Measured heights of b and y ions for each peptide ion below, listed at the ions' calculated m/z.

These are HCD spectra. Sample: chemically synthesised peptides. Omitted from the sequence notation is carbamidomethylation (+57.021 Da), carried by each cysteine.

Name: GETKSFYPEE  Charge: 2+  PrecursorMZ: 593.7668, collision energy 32
148.060 33 y1
187.071 10 b2
277.103 6 y2
374.156 100 y3
503.246 8 b5
537.219 10 y4
650.314 11 b6
813.378 60 b7
1000.462 5 y8

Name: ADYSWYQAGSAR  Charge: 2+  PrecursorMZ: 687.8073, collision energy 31
175.119 8 y1
187.071 8 b2
246.156 3 y2
333.188 3 y3
350.135 14 b3
390.210 23 y4
437.167 12 b4
461.247 32 y5
469.728 2 y8^2
589.305 49 y6
623.246 3 b5
752.369 100 y7
938.448 46 y8
1025.480 48 y9
1188.543 7 y10

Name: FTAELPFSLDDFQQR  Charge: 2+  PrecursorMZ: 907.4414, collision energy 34
175.119 5 y1
249.123 15 b2
303.178 3 y2
320.160 8 b3
431.236 2 y3
449.203 26 b4
562.287 3 b5
578.305 23 y4
626.801 10 y10^2
683.344 2 y11^2
693.331 19 y5
808.358 9 y6
921.442 7 y7
1008.474 15 y8
1155.543 9 y9
1236.578 1 b11
1252.596 100 y10
1365.680 8 y11
1494.722 3 y12
1565.759 2 y13

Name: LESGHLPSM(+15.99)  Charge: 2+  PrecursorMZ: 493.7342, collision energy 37
166.053 38 y1
243.134 26 b2
253.085 35 y2
350.138 100 y3
387.187 4 b4
463.222 21 y4
524.246 60 b5
600.281 4 y5
637.330 12 b6
657.302 3 y6
744.334 13 y7
873.377 4 y8

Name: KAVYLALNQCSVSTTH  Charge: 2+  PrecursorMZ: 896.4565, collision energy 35
156.077 100 y1
200.139 16 b2
257.124 41 y2
299.208 36 b3
358.172 18 y3
445.204 47 y4
462.271 23 b4
501.293 2 b9^2
517.222 2 y9^2
544.273 11 y5
575.355 23 b5
631.305 14 y6
646.392 19 b6
759.476 10 b7
791.335 12 y7
873.519 3 b8
919.394 5 y8
1001.578 3 b9
1033.437 16 y9
1146.521 11 y10
1217.558 14 y11
1248.641 1 b11
1330.642 4 y12

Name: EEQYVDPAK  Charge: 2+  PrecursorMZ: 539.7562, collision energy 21
147.113 5 y1
218.150 2 y2
259.092 14 b2
315.203 47 y3
387.151 8 b3
410.714 24 y7^2
430.230 100 y4
475.235 2 y8^2
529.298 59 y5
550.214 4 b4
649.283 4 b5
692.361 68 y6
764.310 4 b6
820.420 26 y7

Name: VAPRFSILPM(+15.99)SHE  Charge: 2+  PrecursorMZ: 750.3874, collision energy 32
148.060 6 y1
171.113 5 b2
285.119 45 y2
372.151 25 y3
424.267 6 b4
442.771 3 b8^2
491.298 5 b9^2
519.187 3 y4
616.240 42 y5
658.367 5 b6
665.335 20 y11^2
676.861 11 b12^2
700.853 5 y12^2
729.324 6 y6
771.451 20 b7
842.408 2 y7
884.535 100 b8
981.588 3 b9
1128.623 11 b10
1215.655 9 b11

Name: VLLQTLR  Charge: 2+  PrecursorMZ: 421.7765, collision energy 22
175.119 2 y1
213.160 46 b2
288.203 2 y2
315.700 17 y5^2
326.244 4 b3
372.242 7 y6^2
389.251 12 y3
517.309 30 y4
630.393 100 y5
743.477 14 y6